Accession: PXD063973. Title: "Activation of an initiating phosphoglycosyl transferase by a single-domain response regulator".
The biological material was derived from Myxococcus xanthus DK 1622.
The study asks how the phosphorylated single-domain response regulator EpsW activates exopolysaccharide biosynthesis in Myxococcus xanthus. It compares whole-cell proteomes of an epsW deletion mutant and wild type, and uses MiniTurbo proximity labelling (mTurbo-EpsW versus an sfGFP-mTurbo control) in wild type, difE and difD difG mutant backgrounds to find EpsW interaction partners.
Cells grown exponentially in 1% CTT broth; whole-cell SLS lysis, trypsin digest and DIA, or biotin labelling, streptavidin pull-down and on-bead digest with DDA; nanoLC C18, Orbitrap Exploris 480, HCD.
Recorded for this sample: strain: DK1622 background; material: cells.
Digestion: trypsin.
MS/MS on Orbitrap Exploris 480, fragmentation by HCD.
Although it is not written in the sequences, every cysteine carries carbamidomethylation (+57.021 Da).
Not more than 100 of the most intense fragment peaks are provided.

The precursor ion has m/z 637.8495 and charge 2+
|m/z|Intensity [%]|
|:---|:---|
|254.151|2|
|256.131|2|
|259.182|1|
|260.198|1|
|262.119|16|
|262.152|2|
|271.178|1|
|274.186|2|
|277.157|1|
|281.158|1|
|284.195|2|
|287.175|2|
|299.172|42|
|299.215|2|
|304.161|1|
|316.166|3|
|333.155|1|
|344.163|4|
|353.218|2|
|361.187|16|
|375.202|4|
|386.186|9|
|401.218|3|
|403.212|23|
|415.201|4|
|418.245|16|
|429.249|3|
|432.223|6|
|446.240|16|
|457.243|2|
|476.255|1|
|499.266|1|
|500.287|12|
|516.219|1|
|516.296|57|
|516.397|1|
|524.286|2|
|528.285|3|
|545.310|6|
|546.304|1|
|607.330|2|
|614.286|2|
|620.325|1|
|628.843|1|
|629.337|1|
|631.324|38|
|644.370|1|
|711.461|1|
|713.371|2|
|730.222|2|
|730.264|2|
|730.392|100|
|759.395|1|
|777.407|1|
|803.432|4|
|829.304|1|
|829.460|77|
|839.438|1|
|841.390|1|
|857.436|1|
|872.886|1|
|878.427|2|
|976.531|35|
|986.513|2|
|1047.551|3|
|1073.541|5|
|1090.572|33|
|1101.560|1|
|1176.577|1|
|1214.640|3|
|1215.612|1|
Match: ALNFVVDLPMR (prob. 99%)
Modified residues: none; Chemical formula: C58H95N15O15S; Monoisotopic mass: 1273.6853 Da; Error: -0.7 ppm; Backbone bonds with an ion: 7 of 10; Protein: TIGR04552 family protein (MXAN_4858, Q1D2V7); Organism: Myxococcus xanthus; Observed mass: 1273.684 Da; Stretches of unproven order: A1-L2, P9-R11
Ions assigned:
730.392	y6
829.460	y7
516.296	y4
299.172	b3
631.324	y5
976.531	y8
1090.572	y9
403.212	y3
361.187	NFV internal
262.119	NF internal
446.240	b4
418.245	a4
386.186	y3-NH3
545.310	b5
1073.541	y9-NH3
375.202	LNF internal
316.166	y5 2+
528.285	b5-NH3
713.371	y6-NH3
629.337	parent-NH3 2+
628.843	parent-H2O 2+
271.178	a3
499.266	y4-NH3
281.158	b3-H2O